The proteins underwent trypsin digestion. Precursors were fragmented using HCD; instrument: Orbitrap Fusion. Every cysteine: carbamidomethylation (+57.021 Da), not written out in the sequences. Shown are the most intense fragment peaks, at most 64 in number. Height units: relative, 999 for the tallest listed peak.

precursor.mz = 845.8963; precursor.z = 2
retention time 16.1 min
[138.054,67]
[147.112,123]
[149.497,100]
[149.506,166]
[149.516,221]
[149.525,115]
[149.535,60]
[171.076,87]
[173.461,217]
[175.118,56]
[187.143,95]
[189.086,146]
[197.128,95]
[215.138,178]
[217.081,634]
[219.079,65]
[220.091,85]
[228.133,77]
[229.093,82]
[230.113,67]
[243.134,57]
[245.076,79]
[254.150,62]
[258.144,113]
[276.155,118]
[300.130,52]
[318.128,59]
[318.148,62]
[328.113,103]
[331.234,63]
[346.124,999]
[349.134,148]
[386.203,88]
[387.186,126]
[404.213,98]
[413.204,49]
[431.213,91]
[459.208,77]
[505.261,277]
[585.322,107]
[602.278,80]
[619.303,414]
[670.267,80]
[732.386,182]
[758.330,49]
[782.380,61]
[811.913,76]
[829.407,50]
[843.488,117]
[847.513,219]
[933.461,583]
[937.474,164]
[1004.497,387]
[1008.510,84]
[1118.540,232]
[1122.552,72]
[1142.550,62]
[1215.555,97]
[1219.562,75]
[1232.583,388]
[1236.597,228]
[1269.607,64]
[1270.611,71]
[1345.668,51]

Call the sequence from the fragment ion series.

The precursor at m/z 845.8963, charge 2+, has a neutral mass of 1689.778 Da.

The y-ion series, read from the C-terminus, with a start of 19.018 (water plus a proton):
y1 147.112: +128.094 = K
y2 276.155: +129.043 = E
y3 404.213: +128.058 = Q
y4 505.261: +101.048 = T
y5 619.303: +114.042 = N
y6 732.386: +113.083 = L/I
y8 933.461: +201.075 = perhaps N + S (order unknown)
y9 1004.497: +71.036 = A
y10 1118.540: +114.043 = N
y11 1232.583: +114.043 = N
y12 1345.668: +113.085 = L/I
The gap from the last y ion to the whole peptide (MH+) is 345.12, which corresponds to residues not identified by this step

From the N-terminus, the b series, with one proton (1.007) as its origin:
b2 217.081: +216.074 = perhaps D + T, or E + S (order unknown)
b3 346.124: +129.043 = E
b4 459.208: +113.084 = L/I
b(n) 758.330: +299.122 = residues not identified by this step

These steps get as far as [216.074]ELNNA[201.075]LNTQEK, leaving the gaps open. I and L are not distinguished.

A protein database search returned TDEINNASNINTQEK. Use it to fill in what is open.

216.074: TD, 216.075 by calculation
201.075: SN, 201.075 by calculation
Calculated mass 1689.781 Da; observed 1689.778 Da.

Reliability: 0.99
Explained peaks:
147.112: y1
189.086: a2
215.138: EI-CO internal
217.081: b2
228.133: IN internal
229.093: NN internal
230.113: TQ internal
243.134: EI internal
245.076: DE internal
258.144: y2-H2O
276.155: y2
300.130: NNA internal
318.128: a3
328.113: b3-H2O
346.124: b3
386.203: y3-H2O
387.186: y3-NH3
404.213: y3
431.213: a4
459.208: b4
505.261: y4
602.278: y5-NH3
619.303: y5
670.267: b6-NH3
732.386: y6
758.330: b7
829.407: y7-NH3
933.461: y8
1004.497: y9
1118.540: y10
1215.555: y11-NH3
1232.583: y11
1345.668: y12